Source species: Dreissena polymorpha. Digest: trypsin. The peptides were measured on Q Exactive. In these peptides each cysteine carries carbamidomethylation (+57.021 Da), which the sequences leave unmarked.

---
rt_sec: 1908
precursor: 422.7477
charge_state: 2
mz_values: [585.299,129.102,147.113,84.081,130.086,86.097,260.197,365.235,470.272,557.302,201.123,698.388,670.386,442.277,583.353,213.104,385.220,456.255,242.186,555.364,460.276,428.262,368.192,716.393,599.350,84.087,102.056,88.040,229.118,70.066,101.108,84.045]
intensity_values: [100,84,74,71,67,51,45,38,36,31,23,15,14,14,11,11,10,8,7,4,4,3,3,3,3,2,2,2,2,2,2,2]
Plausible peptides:
- DLRAELK | strong
PTMs: none
Calculated monoisotopic mass: 843.4814 Da
Residues the ladder does not order: none
Peak identities: 84.045 [imm. E-H2O]; 84.081 [imm. K-NH3]; 86.097 [imm. L/I]; 88.040 [a1]; 101.108 [imm. K]; 102.056 [imm. E]; 129.102 [y1-H2O]; 130.086 [y1-NH3]; 147.113 [y1]; 201.123 [a2]; 229.118 [b2]; 242.186 [y2-H2O]; 260.197 [y2]; 365.235 [y6++]; 368.192 [b3-NH3]; 385.220 [b3]; 428.262 [a4]; 456.255 [b4]; 460.276 [y4]; 470.272 [int(LRAE)]; 557.302 [a5]; 585.299 [b5]; 599.350 [y5-NH3]; 670.386 [a6]; 698.388 [b6]